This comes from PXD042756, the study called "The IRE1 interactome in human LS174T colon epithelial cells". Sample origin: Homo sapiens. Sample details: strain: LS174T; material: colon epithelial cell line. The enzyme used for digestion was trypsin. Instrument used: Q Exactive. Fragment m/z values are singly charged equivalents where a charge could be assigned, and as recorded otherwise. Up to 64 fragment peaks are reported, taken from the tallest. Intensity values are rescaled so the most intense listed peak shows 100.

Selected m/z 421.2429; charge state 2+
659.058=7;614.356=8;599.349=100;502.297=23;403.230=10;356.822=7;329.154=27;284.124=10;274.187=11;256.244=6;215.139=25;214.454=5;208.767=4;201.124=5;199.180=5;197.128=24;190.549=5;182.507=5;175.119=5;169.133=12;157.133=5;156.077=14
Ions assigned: 175.12 [y1 +R] | 274.19 [y2 +V] | 403.23 [y3 +E] | 502.30 [y4 +V] | 599.35 [y5 +P] | 215.14 [a2] | 169.13 [int(PV-CO)] | 197.13 [int(PV)]
Peptide: ELPVEVR
Confidence: 99%
Mods: none | Chemical formula: C37H64N10O12 | Matched intensity: 65% | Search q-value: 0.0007 | Protein's organism: Homo sapiens